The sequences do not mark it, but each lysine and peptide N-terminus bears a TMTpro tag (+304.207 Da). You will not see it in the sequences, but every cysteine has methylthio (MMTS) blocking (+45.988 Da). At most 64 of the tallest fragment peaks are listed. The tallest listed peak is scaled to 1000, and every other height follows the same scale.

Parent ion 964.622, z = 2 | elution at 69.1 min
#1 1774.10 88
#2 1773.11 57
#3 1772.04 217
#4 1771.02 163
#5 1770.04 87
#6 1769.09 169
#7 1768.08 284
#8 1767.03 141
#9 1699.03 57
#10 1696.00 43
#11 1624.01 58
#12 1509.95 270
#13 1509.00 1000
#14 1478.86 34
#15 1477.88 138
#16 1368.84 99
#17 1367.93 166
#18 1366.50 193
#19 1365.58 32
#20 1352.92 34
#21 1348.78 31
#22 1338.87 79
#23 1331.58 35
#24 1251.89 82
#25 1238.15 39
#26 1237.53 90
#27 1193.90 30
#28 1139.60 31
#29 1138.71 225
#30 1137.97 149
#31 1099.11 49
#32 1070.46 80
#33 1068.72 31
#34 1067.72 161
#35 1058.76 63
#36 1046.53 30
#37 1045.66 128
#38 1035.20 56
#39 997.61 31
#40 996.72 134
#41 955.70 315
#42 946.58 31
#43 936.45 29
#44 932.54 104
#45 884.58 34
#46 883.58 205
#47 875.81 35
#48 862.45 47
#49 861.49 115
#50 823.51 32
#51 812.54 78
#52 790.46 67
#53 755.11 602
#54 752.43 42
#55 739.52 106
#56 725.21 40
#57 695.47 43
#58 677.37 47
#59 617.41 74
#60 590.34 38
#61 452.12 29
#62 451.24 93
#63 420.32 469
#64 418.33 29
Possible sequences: {"N[+0.9840]GLSLAALKK": "99%"}
Modifications: deamidation on N1 | Formula: C69[13C]21H157N15[15N]6O23 | Monoisotopic mass: 1927.2288 Da | Protein's organism: Homo sapiens | Observed mass: 1927.229 Da
Annotation: 420.32 = b1, 451.24 = y1, 452.12 = y1 isotope, 590.34 = b3, 677.37 = b4, 739.52 = b9 2+, 755.11 = y9 2+, 790.46 = b5, 861.49 = b6, 862.45 = b6 isotope, 883.58 = y2, 884.58 = y2 isotope, 932.54 = b7, 955.70 = p-H2O 2+, 996.72 = y3, 997.61 = y3 isotope, 1045.66 = b8, 1046.53 = b8 isotope, 1067.72 = y4, 1068.72 = y4 isotope, 1138.71 = y5, 1139.60 = y5 isotope, 1251.89 = y6, 1338.87 = y7, 1477.88 = b9, 1478.86 = b9 isotope, 1509.00 = y9, 1509.95 = y9 isotope

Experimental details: Species: Homo sapiens. The sample: strain: neuroblastoma cell line expressing inducible ALK-BirA*; material: cells; extract: streptavidin pull-down of biotinylated proteins. Protein cleavage by trypsin. Tandem mass spectra were obtained on Orbitrap Fusion Lumos by means of CID fragmentation. MS2 resolution: low (0.5 m/z tolerance).